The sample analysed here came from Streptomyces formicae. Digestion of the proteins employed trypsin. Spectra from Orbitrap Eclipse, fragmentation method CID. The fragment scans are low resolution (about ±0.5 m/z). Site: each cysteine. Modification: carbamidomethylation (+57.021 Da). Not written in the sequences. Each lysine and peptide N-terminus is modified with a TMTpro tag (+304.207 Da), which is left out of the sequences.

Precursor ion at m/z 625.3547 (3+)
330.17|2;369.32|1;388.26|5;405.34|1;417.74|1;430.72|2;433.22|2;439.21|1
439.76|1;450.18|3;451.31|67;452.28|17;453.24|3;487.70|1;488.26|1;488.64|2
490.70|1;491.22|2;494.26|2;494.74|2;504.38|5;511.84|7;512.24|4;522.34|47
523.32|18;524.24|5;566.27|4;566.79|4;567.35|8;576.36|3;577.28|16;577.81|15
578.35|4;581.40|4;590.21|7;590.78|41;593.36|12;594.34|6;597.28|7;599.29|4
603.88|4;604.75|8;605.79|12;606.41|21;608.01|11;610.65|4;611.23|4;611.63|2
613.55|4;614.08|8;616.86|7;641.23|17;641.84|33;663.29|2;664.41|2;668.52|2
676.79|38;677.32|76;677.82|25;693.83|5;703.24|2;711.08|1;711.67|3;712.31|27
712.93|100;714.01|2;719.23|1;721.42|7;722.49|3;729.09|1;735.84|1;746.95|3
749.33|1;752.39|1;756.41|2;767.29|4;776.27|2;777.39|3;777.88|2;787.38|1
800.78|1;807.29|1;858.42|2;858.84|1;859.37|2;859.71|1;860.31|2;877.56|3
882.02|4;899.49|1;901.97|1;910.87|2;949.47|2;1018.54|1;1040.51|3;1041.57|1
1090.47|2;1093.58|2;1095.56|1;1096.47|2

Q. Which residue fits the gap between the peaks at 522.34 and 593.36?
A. Measured gap 71.02 versus residue mass 71.04: a match to alanine (A).

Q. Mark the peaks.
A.
451.31 → y1 +K
522.34 → y2 +A
593.36 → y3 +A
721.42 → y5 +GA
663.29 → b4
877.56 → b6 +LT
1040.51 → b7 +Y
577.28 → b8^2 +L
605.79 → b9^2 +G
641.23 → b10^2 +A
677.32 → b11^2 +A
712.31 → b12^2 +A
504.38 → y2-18
452.28 → y1 iso1
523.32 → y2 iso1
722.49 → y5 iso1
1041.57 → b7 iso1

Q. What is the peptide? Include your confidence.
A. GDADLTYLGAAAK
Probability correct: 0.99

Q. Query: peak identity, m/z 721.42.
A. That peak, m/z 721.42, is y5: the last 5 residues (GAAAK), charge 1+.

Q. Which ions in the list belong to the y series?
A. y1, y2, y3 and y5.

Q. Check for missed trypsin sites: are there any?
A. No, none.

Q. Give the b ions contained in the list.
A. b4, b6, b7, b8, b9, b10, b11 and b12.